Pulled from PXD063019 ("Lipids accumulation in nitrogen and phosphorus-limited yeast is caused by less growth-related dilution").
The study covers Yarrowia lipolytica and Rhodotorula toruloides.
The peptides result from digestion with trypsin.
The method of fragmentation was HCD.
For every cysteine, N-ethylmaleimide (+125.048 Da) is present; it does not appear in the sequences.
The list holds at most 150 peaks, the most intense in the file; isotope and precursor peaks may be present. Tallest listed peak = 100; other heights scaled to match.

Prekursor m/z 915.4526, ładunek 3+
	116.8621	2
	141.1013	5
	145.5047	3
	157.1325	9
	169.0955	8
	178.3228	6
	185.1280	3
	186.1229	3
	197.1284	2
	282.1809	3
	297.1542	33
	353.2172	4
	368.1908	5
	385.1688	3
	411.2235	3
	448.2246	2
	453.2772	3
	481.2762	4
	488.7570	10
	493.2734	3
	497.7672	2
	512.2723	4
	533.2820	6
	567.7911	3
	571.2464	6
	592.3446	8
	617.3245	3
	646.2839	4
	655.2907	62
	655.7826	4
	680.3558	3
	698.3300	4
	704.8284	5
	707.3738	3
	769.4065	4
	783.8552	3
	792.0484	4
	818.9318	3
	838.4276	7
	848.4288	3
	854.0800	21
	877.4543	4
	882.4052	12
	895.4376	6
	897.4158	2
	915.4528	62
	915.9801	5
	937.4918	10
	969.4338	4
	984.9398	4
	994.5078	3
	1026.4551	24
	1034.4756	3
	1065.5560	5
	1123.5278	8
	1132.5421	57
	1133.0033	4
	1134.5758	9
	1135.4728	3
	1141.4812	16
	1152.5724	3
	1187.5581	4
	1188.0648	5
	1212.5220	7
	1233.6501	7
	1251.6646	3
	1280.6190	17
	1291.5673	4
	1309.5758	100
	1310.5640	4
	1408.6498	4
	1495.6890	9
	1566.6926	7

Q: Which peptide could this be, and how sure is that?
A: ALPAQPVVDTSVASVPAN[+0.9840]GSPSPSSHDR
ID confidence: almost certain
Other contenders: none

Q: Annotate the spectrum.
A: 141.1013: int. PA-CO, 157.1325: a2+, 169.0955: int. PA, 185.1280: b2+, 197.1284: int. PV, 282.1809: b3+, 297.1542: int. PAQ, 353.2172: b4+, 411.2235: int. PVVD, 481.2762: b5+, 493.2734: int. PAQPV, 512.2723: int. PVVDT, 571.2464: y11++, 592.3446: int. PAQPVV, 646.2839: y13-H2O++, 655.2907: y13++, 698.3300: y6+, 704.8284: y14++, 783.8552: y16++, 854.0800: y26+++, 882.4052: y8+, 915.4528: parent+++, 969.4338: y9+, 984.9398: y20++, 1026.4551: y10+, 1034.4756: y21++, 1123.5278: y23-H2O++, 1132.5421: y23++, 1141.4812: y11+, 1187.5581: y24-H2O++, 1188.0648: y24-H2O++ iso1, 1212.5220: y12+, 1280.6190: y26++, 1291.5673: y13-H2O+, 1309.5758: y13+, 1408.6498: y14+, 1495.6890: y15+, 1566.6926: y16+